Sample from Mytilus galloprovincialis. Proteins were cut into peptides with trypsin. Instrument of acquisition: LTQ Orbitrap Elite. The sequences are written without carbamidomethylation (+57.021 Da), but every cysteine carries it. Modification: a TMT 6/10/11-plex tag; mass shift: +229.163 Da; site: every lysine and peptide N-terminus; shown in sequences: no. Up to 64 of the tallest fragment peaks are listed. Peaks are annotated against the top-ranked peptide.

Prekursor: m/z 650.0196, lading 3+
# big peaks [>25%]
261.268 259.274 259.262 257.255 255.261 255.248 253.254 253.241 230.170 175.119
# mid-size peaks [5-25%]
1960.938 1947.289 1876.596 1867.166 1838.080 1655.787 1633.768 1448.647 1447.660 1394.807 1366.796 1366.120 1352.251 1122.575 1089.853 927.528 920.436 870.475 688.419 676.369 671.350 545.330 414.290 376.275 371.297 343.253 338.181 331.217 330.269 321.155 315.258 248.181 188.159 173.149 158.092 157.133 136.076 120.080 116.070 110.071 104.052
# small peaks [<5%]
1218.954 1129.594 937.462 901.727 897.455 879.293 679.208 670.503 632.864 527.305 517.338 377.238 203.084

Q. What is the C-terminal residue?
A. Arginine, written R.

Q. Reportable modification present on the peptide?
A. No, there is none to report.

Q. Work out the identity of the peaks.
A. [(175.119, "y1 +R"), (338.181, "y2 +Y"), (671.350, "y5 +FSV"), (343.253, "b1 +L"), (414.290, "b2 +A"), (545.330, "b3 +M"), (676.369, "b4 +M"), (920.436, "b6 +ED"), (158.092, "y1-NH3"), (321.155, "y2-NH3"), (315.258, "a1"), (517.338, "a3"), (104.052, "imm M"), (120.080, "imm F"), (136.076, "imm Y"), (230.170, "whole tag")]

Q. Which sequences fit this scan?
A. LAMMEDKFSVYR, 0.99

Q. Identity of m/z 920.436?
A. The identity of the m/z 920.436 peak is b6: the first 6 residues (LAMMED), charge 1+.

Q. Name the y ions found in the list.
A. y1, y2 and y5.

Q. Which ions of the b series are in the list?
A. b1, b2, b3, b4 and b6.